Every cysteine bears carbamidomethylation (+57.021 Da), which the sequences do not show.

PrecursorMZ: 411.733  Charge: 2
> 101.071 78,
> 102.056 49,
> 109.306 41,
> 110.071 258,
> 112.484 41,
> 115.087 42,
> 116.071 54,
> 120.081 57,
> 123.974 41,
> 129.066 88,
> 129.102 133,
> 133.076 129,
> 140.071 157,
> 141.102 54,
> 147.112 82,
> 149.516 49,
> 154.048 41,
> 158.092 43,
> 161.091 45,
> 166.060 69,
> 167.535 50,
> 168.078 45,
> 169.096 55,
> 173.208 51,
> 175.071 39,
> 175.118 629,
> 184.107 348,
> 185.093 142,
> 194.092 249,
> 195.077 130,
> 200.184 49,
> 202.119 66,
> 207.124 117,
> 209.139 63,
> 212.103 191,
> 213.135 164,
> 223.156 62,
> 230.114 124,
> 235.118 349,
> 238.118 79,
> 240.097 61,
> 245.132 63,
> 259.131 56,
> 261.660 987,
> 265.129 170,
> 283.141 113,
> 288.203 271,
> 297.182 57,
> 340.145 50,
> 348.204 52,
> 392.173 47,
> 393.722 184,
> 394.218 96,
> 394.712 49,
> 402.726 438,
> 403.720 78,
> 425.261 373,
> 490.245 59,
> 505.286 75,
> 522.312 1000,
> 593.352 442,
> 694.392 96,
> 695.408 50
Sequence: QTAPHIR
Match confidence: 99%
Runners-up: none in contention
Formula: C35H59N13O10
Monoisotopic mass: 821.4508 Da
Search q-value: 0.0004
Neutral mass: 821.451 Da
Order not shown by the fragments: none
Assigned peaks: 175.118 -> y1 | 288.203 -> y2 | 425.261 -> y3 | 522.312 -> y4 | 261.660 -> y4 2+ | 593.352 -> y5 | 297.182 -> y5 2+ | 694.392 -> y6 | 230.114 -> b2 | 158.092 -> y1-NH3 | 505.286 -> y4-NH3 | 212.103 -> b2-H2O | 283.141 -> b3-H2O | 259.131 -> b5-H2O 2+ | 101.071 -> a1 | 202.119 -> a2 | 402.726 -> p-H2O 2+ | 141.102 -> int. AP-CO | 169.096 -> int. AP | 207.124 -> int. PH-CO | 235.118 -> int. PH | 348.204 -> int. PHI | 110.071 -> immonium H

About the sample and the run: Protein digestion was performed with trypsin. Run on Q Exactive, fragmented with HCD.